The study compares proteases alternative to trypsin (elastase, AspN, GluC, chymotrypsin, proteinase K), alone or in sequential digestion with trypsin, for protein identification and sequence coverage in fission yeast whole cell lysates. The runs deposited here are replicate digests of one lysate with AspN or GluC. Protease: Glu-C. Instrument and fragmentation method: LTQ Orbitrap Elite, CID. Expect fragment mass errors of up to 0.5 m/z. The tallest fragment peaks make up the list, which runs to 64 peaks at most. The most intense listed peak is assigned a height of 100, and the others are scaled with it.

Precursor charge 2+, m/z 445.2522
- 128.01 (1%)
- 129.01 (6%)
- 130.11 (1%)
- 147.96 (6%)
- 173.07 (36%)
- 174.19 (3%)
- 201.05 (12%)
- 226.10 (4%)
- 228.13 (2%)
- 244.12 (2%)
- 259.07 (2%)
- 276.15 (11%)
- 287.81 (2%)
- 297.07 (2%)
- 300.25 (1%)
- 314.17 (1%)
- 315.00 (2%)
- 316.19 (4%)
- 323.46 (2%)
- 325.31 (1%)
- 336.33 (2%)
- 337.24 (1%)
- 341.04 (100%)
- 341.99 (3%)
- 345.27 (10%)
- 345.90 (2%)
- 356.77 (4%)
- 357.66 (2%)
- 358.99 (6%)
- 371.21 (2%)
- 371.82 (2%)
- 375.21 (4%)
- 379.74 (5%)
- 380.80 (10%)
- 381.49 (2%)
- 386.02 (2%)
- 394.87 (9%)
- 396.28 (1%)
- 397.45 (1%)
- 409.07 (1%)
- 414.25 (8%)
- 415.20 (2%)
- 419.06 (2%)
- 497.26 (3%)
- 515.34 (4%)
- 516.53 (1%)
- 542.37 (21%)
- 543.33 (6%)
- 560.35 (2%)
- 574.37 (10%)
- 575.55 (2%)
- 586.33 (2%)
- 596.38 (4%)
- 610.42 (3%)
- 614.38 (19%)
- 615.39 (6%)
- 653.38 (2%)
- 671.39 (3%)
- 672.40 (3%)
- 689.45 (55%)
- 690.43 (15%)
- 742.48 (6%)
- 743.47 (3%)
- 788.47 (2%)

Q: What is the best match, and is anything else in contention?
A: TVDKAVKE
Posterior probability: 99%

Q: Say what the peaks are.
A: y1 at 147.96; a2 at 173.07; b2 at 201.05; y2 at 276.15; y5^2 at 287.81; b3 at 316.19; y6^2 at 345.27; y3 at 375.21; y7^2 at 394.87; b5-H2O at 497.26; b5 at 515.34; b5 M+1 at 516.53; y5 at 574.37; y5 M+1 at 575.55; b6-H2O at 596.38; b6 at 614.38; b6 M+1 at 615.39; y6-H2O at 671.39; y6 at 689.45; y6 M+1 at 690.43; b7 at 742.48; b7 M+1 at 743.47